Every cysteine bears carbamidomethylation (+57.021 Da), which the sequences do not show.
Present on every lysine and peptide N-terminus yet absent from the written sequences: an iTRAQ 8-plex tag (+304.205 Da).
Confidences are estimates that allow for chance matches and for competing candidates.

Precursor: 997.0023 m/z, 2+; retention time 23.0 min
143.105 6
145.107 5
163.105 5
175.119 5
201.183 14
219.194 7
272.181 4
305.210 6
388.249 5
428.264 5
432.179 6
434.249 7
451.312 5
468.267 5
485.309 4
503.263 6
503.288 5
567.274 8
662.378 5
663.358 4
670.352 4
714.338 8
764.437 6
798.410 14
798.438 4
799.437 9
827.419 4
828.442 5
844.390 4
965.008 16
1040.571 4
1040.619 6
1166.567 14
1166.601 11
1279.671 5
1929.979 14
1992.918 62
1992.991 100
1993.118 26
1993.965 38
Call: M[Oxidation]DFIPGVDGPSEGVPR
Confidence in the match: 90%
Also possible: n/a
PTMs: oxidation on M1 | Theoretical neutral mass: 1991.9929 Da | Mass error: -1.4 ppm | Matched intensity: 41% | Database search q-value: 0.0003 | Protein's organism: Arachis hypogaea | Order taken from the database: M1-D2, P5-D8, G9-E12, G13-P15
Matched peaks: {"175.119": "y1", "305.210": "cleaved tag", "428.264": "y4", "567.274": "b2", "714.338": "b3", "798.410": "y8", "799.437": "a4", "827.419": "b4", "965.008": "precursor-CH4SO++", "1166.567": "y12", "1279.671": "y13", "1992.991": "precursor"}

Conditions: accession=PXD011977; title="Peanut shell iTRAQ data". Sample species: Arachis hypogaea. The sample: run type: fraction series; material: shell; extract: high-pH reversed-phase peptide fraction; itraq channels: mixed treatment conditions. enzyme=trypsin. Acquired on TripleTOF 5600.